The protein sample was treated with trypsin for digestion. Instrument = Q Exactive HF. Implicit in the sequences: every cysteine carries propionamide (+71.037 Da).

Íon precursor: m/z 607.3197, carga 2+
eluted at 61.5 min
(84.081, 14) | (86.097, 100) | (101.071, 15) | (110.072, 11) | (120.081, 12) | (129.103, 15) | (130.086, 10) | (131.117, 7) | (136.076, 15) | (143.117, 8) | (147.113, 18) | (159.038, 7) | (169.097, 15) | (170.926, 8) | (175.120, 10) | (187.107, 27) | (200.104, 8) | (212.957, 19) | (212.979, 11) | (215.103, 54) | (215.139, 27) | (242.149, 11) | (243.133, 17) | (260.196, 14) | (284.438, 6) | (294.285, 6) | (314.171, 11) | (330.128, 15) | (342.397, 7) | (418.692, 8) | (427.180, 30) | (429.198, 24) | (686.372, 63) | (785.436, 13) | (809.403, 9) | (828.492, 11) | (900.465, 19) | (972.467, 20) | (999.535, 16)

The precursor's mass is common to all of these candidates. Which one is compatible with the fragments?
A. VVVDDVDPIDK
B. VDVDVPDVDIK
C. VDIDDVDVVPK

Option B, VDVDVPDVDIK.

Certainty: 99%
Peaks accounted for: imm L/I 86.097, y6 686.372, b2 215.103, internal DVPD 427.180, a2 187.107, b4 429.198, y8 900.465, y1 147.113, y9 999.535, internal DVD 330.128, y1-H2O 129.103, imm K-NH3 84.081, y2 260.196, y7 785.436, b3 314.171, y1-NH3 130.086